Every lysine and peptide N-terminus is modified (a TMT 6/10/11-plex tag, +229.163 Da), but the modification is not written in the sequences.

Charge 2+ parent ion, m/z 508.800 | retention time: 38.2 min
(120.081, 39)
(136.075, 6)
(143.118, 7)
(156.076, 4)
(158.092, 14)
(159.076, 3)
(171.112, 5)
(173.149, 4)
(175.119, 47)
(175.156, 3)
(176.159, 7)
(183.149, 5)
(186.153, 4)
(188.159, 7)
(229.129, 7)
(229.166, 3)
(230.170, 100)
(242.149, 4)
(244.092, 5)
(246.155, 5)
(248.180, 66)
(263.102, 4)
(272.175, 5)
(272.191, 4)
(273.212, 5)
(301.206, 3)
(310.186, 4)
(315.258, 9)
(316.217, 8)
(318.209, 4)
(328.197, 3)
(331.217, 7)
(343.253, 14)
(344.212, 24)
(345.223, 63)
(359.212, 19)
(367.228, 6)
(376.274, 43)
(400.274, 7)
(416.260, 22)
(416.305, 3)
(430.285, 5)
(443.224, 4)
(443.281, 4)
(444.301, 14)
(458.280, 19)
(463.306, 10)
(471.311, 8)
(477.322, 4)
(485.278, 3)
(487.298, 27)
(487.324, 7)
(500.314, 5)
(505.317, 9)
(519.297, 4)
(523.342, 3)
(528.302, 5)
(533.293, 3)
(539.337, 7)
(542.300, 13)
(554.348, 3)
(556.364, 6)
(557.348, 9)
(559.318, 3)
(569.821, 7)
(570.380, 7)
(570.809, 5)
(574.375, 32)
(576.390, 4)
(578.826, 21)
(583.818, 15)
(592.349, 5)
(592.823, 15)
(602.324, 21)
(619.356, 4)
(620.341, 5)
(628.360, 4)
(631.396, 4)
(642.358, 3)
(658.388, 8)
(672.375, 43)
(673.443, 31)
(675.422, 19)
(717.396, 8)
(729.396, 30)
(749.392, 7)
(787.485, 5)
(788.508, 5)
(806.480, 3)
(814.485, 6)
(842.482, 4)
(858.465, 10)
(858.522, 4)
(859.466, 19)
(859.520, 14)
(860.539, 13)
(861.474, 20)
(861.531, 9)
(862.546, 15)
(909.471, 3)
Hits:
1. EVVDGLR, 98%
Modified residues: only the fixed ones | Theoretical neutral mass: 1015.5865 Da | Explained intensity: 32% | Bond coverage: 6 of 6 | Source protein: Protein male-specific lethal-3 (msl-3, P50536) | Taxon: Drosophila melanogaster | Observed mass: 1015.585 Da
Assignments:
- 158.092: y1-NH3
- 175.119: y1
- 230.170: whole tag
- 328.197: y3-NH3
- 331.217: a1
- 345.223: y3
- 359.212: b1
- 430.285: a2
- 443.224: y4-NH3
- 458.280: b2
- 539.337: b3-H2O
- 557.348: b3
- 559.318: y5
- 658.388: y6
- 672.375: b4
- 729.396: b5
- 814.485: a6
- 842.482: b6

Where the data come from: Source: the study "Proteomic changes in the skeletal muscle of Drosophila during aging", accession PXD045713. Taxon: Drosophila melanogaster. The study asks how the skeletal muscle proteome of Drosophila changes with age, as part of work on the ubiquitin-conjugating enzyme UBE2D/eff in proteostasis. Thoraces from young (1-week) and old (8-week) male w1118 flies (5 biological replicates each) were TMT-labelled, pooled and fractionated, so every run holds all samples. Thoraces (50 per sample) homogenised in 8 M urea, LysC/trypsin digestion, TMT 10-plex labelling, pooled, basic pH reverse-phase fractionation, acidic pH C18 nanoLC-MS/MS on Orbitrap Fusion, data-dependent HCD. The sample: run type: fraction series; strain: w1118; material: thorax (skeletal muscle), male; mixed conditions: age 1 week and 8 weeks; fraction: 4. The protein sample was treated with trypsin for digestion. Tandem mass spectra were obtained on Orbitrap Fusion by means of HCD fragmentation.